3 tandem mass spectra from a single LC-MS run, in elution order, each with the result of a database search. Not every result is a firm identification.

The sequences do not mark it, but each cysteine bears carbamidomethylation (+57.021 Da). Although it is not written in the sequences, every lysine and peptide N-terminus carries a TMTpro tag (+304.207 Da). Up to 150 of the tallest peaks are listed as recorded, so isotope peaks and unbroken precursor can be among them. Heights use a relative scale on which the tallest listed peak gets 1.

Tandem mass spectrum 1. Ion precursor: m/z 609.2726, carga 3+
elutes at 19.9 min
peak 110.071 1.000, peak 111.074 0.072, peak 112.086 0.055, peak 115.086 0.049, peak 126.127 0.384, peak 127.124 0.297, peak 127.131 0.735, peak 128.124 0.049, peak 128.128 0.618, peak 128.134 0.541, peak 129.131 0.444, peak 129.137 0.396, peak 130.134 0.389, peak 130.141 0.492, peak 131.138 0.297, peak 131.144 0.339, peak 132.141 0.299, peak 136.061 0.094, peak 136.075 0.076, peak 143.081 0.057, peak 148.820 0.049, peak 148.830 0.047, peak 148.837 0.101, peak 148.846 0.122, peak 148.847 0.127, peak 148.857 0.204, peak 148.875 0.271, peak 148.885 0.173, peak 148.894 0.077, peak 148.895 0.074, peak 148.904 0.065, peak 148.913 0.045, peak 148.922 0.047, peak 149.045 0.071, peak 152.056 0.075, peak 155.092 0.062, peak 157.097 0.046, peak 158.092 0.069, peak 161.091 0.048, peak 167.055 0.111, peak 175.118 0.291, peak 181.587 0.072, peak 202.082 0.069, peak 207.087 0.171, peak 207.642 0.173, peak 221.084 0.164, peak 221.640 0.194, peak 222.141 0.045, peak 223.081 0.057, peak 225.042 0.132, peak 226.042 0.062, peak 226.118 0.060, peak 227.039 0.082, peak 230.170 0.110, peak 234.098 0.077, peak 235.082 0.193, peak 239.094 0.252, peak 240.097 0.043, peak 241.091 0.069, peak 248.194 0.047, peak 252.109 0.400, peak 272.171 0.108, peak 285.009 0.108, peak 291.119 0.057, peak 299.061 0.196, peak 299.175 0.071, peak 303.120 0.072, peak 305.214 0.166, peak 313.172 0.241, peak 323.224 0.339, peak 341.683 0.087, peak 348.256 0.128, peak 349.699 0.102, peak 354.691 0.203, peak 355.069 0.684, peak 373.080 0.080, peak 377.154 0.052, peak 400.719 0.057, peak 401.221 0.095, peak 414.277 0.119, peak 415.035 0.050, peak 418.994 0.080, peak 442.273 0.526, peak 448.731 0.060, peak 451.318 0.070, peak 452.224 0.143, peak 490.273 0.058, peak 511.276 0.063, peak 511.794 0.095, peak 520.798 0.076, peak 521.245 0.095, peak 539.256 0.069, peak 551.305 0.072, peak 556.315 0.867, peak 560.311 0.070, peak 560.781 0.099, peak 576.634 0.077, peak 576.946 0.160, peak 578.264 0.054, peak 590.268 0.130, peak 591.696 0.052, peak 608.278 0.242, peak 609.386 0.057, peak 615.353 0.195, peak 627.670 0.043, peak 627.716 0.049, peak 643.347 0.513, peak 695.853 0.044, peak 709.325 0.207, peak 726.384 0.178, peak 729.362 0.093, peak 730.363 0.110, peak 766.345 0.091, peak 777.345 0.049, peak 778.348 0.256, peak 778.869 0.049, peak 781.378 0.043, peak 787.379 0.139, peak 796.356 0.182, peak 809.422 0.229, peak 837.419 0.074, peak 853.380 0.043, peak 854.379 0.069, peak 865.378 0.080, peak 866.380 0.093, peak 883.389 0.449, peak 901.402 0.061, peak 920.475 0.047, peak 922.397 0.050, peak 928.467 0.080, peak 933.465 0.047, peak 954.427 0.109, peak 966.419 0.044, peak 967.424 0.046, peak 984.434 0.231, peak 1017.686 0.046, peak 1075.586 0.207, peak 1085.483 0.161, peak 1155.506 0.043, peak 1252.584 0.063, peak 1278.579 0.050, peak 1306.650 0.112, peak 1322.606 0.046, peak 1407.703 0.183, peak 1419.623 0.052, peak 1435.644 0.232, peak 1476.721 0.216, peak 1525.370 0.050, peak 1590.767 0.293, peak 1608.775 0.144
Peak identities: 175.118 (y1+), 452.224 (y4+), 539.256 (y5+), 442.273 (b1+), 221.640 (b1++), 556.315 (b2+), 643.347 (b3+), 560.781 (b8++), 158.092 (y1-NH3+), 521.245 (y5-H2O+), 709.325 (y7-H3PO4+), 796.356 (y8-H3PO4+), 883.389 (y9-H3PO4+), 984.434 (y10-H3PO4+), 1085.483 (y11-H3PO4+), 313.172 (b3-H2O++), 726.384 (b4-H2O+), 414.277 (a1+), 615.353 (a3+), 202.082 (int(SGG)), 110.071 (imm H), 112.086 (imm R-NH3), 136.075 (imm Y), 305.214 (whole tag), 126.127 (tag reporter), 127.124 (tag reporter), 127.131 (tag reporter), 128.124 (tag reporter), 128.128 (tag reporter), 128.134 (tag reporter), 129.131 (tag reporter), 129.137 (tag reporter), 130.134 (tag reporter), 130.141 (tag reporter), 131.138 (tag reporter), 131.144 (tag reporter), 132.141 (tag reporter), 111.074 (imm H M+1), 222.141 (b1++ M+1)
Top hit: HNSTTSSTS[Phospho]SGGYR
Probability: 65%
Could also be: HNSTTSSTSS[Phospho]GGYR (30%)
The doubt is over which residue is modified.

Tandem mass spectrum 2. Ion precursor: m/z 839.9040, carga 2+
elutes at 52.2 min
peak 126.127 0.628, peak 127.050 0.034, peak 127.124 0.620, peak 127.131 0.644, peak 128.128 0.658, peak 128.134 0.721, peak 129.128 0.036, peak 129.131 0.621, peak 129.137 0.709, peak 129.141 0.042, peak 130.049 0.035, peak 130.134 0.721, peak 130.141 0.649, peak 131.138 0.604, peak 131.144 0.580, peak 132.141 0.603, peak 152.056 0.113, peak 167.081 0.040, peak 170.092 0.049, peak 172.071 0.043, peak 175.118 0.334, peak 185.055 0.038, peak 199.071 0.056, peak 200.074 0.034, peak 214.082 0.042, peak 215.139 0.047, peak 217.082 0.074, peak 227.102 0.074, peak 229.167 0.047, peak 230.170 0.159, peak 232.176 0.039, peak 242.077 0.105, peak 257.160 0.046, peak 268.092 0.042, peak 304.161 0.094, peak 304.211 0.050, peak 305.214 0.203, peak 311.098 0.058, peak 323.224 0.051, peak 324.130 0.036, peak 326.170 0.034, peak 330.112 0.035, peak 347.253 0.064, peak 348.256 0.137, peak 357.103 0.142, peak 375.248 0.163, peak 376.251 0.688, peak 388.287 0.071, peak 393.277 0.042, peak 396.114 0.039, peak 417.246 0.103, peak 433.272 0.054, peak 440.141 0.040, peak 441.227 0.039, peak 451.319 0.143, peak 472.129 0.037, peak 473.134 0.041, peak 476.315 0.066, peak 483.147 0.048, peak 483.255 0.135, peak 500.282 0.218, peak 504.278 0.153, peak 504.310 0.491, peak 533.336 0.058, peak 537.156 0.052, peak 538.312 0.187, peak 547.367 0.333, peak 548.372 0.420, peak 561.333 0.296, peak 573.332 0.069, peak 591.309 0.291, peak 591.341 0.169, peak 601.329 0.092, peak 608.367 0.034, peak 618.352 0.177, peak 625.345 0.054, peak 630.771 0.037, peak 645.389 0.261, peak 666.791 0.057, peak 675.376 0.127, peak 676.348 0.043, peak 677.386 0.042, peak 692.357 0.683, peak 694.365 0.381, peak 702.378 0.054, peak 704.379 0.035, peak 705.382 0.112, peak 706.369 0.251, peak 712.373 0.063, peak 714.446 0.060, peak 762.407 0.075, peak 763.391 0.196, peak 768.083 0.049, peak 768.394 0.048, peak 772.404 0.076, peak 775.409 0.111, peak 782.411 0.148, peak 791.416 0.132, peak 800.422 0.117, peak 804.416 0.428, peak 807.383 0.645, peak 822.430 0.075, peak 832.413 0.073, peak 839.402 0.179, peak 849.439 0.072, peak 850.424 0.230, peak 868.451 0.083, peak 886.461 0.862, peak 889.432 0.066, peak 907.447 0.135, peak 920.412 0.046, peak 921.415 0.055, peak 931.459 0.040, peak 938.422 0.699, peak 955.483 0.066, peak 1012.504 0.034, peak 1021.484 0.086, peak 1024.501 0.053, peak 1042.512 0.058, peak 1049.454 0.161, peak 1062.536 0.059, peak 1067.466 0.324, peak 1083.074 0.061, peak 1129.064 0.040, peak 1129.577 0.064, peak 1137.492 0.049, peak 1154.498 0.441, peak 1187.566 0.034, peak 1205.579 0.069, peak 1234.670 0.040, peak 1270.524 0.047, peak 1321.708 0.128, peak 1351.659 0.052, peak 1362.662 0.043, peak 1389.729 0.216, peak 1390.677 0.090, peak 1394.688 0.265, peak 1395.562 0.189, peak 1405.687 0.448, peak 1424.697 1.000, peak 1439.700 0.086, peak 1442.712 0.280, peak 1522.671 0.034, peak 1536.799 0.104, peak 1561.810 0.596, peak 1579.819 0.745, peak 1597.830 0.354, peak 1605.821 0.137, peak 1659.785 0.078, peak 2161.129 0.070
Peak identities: 175.118 (y1+), 500.282 (y4+), 601.329 (y5+), 702.378 (y6+), 886.461 (y8+), 376.251 (b1+), 257.160 (y2-NH3+), 483.255 (y4-NH3+), 868.451 (y8-H2O+), 955.483 (y9-H3PO4+), 1042.512 (y10-H3PO4+), 1205.579 (y11-H3PO4+), 348.256 (a1+), 305.214 (whole tag), 126.127 (tag reporter), 127.124 (tag reporter), 127.131 (tag reporter), 128.128 (tag reporter), 128.134 (tag reporter), 129.128 (tag reporter), 129.131 (tag reporter), 129.137 (tag reporter), 129.141 (tag reporter), 130.134 (tag reporter), 130.141 (tag reporter), 131.138 (tag reporter), 131.144 (tag reporter), 132.141 (tag reporter)
Top hit: AYSS[Phospho]PSTTPEVR
Probability: 85%
Formula: C63[13C]7H113N16[15N]2O27P

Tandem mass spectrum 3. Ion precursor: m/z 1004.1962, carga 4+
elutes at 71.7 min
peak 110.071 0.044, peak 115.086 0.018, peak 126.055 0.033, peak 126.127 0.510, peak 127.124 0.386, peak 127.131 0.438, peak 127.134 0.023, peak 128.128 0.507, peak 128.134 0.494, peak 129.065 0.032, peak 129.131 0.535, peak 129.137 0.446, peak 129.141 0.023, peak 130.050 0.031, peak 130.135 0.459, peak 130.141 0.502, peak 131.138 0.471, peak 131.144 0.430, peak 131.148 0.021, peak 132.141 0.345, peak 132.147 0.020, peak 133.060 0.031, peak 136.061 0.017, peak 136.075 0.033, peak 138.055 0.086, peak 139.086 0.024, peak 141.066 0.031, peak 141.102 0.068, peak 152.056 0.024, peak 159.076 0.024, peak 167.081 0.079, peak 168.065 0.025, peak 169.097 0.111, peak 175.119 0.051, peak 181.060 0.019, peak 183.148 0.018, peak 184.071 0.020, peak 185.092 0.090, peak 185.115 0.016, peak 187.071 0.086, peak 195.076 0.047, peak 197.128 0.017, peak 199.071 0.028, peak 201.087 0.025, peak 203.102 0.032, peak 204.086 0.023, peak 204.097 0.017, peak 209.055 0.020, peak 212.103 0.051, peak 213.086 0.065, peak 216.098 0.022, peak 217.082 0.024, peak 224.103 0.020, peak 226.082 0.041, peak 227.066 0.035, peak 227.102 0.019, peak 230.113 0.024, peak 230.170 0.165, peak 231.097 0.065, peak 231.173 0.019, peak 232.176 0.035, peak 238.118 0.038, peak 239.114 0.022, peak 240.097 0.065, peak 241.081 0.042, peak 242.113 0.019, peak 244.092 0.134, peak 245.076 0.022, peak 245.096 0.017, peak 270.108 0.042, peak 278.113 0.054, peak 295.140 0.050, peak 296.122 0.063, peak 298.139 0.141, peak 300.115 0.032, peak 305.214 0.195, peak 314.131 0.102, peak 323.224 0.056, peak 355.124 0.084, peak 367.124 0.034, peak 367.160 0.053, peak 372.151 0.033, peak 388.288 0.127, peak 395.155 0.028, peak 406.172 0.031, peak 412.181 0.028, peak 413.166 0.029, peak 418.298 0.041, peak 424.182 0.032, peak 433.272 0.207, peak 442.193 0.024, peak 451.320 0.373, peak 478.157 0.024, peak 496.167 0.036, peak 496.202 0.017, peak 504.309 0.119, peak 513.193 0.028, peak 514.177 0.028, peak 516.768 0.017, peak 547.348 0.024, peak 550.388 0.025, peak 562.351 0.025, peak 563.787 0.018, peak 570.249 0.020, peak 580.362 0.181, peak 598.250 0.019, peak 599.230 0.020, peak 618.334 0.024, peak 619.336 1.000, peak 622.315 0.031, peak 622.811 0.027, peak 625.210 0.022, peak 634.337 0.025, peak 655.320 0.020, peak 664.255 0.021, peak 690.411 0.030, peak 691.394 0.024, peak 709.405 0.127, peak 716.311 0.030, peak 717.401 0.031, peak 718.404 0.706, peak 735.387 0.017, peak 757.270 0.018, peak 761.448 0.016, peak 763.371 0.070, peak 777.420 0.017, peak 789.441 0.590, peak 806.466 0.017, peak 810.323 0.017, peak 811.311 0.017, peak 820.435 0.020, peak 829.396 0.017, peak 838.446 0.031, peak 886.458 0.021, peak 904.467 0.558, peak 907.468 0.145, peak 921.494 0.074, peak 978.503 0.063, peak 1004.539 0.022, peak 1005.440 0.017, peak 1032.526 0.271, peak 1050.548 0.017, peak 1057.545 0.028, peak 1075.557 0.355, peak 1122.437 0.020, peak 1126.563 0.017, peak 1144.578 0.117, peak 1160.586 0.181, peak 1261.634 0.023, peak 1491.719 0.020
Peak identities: 451.320 (y1+), 580.362 (y2+), 709.405 (y3+), 838.446 (y4+), 433.272 (b1+), 504.309 (b2+), 619.336 (b3+), 718.404 (b4+), 789.441 (b5+), 904.467 (b6+), 1032.526 (b7+), 1160.586 (b8+), 1261.634 (b9+), 1491.719 (b11+), 562.351 (y2-H2O+), 691.394 (y3-H2O+), 820.435 (y4-H2O+), 907.468 (y5-H3PO4+), 978.503 (y6-H3PO4+), 1075.557 (y7-H3PO4+), 886.458 (b6-H2O+), 690.411 (a4+), 761.448 (a5+), 141.102 (int(PA-CO)), 159.076 (int(AD-CO)), 169.097 (int(PA)), 185.092 (int(TT-H2O)), 187.071 (int(AD)), 201.087 (int(AE)), 203.102 (int(TT)), 212.103 (int(QT-H2O)), 213.086 (int(TE-H2O)), 216.098 (int(DQ-CO)), 230.113 (int(QT)), 231.097 (int(TE)), 244.092 (int(DQ)), 298.139 (int(PAE)), 372.151 (int(DQQ)), 412.181 (int(PAEN)), 598.250 (int(PAENGE)), 305.214 (whole tag), 126.127 (tag reporter), 127.124 (tag reporter), 127.131 (tag reporter), 127.134 (tag reporter), 128.128 (tag reporter), 128.134 (tag reporter), 129.131 (tag reporter), 129.137 (tag reporter), 129.141 (tag reporter), 130.135 (tag reporter), 130.141 (tag reporter), 131.138 (tag reporter), 131.144 (tag reporter), 131.148 (tag reporter), 132.141 (tag reporter), 132.147 (tag reporter), 245.096 (int(DQ) M+1)
Top hit: QADVADQQTTELPAENGETENQS[Phospho]PAS[Phospho]EEEK
Probability: 60%
Could also be: QADVADQQTT[Phospho]ELPAENGETENQSPAS[Phospho]EEEK (25%); QADVADQQTTELPAENGET[Phospho]ENQSPAS[Phospho]EEEK (5%); QADVADQQT[Phospho]TELPAENGETENQSPAS[Phospho]EEEK (5%)
The doubt is over which residue is modified.
Organism: Mus musculus

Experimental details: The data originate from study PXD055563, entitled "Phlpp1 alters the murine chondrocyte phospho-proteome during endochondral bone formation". The material is from Mus musculus. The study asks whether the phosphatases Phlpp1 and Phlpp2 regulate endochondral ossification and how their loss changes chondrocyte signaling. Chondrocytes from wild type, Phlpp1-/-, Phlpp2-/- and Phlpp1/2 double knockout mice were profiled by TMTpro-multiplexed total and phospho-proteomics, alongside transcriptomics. Sample details: material: chondrocytes; extract: phosphopeptide enriched (Fe-NTA); fraction: 11. Protein digestion was performed with trypsin. The instrument was Orbitrap Fusion Lumos.